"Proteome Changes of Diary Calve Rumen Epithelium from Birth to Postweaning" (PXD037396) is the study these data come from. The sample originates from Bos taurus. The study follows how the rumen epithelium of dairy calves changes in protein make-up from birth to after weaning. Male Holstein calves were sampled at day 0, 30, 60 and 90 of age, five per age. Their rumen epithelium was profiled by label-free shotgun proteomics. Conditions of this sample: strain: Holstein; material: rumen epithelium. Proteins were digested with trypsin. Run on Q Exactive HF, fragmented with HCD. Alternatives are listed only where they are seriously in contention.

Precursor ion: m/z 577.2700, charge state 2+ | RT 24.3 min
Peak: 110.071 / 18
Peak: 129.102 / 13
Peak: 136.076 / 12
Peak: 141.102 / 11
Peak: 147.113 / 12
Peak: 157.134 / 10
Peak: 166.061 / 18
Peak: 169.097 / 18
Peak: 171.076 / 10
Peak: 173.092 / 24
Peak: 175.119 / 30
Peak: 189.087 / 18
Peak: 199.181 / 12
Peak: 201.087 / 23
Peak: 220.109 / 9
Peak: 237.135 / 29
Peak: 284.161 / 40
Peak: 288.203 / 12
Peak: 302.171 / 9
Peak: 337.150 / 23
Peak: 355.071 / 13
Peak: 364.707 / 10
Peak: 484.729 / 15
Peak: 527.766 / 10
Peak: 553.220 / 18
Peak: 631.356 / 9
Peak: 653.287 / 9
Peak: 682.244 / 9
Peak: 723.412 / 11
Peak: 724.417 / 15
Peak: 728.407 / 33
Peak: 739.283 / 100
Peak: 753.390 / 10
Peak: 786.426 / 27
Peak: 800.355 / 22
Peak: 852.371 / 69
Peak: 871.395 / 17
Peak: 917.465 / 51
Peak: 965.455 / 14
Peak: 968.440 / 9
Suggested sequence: STIIGESMC(cam)R
Chance of being right: 99%
Next best: n/a
Share of listed intensity explained: 37%
Bond coverage: 5 of 9
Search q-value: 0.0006
From protein: Arginine--tRNA ligase, cytoplasmic (RARS1, A7YW98)
Position in protein: 214-223
Peaks accounted for: 175.119 y1, 553.220 y4, 739.283 y6, 852.371 y7, 965.455 y8, 189.087 b2, 302.171 b3, 171.076 b2-H2O, 284.161 b3-H2O